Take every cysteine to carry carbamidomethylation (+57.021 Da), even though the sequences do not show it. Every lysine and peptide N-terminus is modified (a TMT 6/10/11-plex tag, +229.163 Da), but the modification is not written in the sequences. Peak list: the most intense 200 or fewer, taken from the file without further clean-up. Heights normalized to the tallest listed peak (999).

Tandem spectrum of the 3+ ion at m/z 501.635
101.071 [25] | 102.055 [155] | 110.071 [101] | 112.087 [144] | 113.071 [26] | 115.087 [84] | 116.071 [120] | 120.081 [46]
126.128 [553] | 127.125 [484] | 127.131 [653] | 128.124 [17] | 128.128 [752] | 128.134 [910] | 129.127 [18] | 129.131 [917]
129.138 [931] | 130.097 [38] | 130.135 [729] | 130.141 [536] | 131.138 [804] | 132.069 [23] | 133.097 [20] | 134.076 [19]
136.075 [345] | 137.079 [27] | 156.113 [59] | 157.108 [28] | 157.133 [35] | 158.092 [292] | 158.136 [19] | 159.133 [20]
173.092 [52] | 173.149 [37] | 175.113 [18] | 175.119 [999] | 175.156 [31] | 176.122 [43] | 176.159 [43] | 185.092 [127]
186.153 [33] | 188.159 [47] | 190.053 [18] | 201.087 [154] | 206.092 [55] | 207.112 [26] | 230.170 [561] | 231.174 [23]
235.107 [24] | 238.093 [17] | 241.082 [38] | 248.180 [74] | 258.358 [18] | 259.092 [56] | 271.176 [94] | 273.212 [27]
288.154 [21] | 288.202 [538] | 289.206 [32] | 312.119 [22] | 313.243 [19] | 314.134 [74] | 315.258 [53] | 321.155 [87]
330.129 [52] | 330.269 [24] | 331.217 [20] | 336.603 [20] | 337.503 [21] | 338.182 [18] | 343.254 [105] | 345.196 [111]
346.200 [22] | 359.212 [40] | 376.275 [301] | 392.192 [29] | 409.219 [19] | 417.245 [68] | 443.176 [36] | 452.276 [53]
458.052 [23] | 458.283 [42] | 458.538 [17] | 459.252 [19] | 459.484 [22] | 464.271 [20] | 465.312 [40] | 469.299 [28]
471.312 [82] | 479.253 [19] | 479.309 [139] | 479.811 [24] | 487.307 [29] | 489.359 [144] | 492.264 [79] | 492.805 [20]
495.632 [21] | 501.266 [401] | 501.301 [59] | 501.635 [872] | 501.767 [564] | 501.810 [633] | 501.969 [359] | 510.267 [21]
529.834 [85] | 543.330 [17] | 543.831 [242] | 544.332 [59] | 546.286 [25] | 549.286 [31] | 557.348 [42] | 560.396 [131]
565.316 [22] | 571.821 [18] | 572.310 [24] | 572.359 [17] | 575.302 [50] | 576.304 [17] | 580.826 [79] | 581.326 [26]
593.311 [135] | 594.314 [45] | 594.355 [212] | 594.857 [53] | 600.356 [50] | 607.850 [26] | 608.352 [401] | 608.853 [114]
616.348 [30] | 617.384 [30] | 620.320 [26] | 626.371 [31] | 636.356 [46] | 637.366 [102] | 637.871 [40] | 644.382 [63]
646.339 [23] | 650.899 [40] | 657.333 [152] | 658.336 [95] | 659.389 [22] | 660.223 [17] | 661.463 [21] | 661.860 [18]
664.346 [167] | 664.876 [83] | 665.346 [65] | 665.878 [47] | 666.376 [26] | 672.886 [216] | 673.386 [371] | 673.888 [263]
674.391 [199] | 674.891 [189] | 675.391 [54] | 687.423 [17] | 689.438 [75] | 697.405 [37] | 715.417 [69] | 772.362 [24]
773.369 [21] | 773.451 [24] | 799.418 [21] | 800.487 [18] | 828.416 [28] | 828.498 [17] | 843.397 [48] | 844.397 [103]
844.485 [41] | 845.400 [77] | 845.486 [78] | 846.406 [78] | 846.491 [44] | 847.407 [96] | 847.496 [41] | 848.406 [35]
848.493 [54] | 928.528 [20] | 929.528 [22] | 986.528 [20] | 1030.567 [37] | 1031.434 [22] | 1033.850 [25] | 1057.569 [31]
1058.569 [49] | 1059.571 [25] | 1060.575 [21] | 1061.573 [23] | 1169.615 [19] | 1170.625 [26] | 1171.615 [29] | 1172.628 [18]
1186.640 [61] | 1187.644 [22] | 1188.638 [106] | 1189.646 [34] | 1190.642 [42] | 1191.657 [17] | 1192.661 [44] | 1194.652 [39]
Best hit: LQEKEELR
Match confidence: 0.99
Calculated mass: 1501.8870 Da
Cleavages seen: 7 of 7
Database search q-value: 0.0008
Stretches of unproven order: none
Annotated peaks:
101.07: imm(Q)
102.06: imm(E)
112.09: imm(R-NH3)
126.13: reporter ion
127.13: reporter ion
127.13: reporter ion
128.12: reporter ion
128.13: reporter ion
128.13: reporter ion
129.13: reporter ion
129.13: reporter ion
129.14: reporter ion
130.14: reporter ion
130.14: reporter ion
131.14: reporter ion
157.11: y_1-H2O
158.09: y_1-NH3
175.12: y_1
176.12: y_1 M+1
230.17: whole tag
231.17: whole tag M+1
271.18: y_2-NH3
288.20: y_2
289.21: y_2 M+1
315.26: a_1
343.25: b_1
417.25: y_3
452.28: y_5(2+)
471.31: b_2
479.31: b_4(2+)
479.81: b_4(2+) M+1
495.63: precursor-H2O(3+)
501.64: precursor(3+)
501.97: precursor(3+) M+1
543.83: b_5(2+)
544.33: b_5(2+) M+1
546.29: y_4
571.82: y_7-H2O(2+)
572.31: y_7-NH3(2+)
572.36: a_3
580.83: y_7(2+)
581.33: y_7(2+) M+1
600.36: b_3
608.35: b_6(2+)
608.85: b_6(2+) M+1
616.35: int. EKE

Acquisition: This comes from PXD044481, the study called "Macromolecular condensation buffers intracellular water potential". The sample analysed here came from Mus musculus. Proteins were proteolysed with trypsin. Mass spectrometer Q Exactive, fragmentation HCD.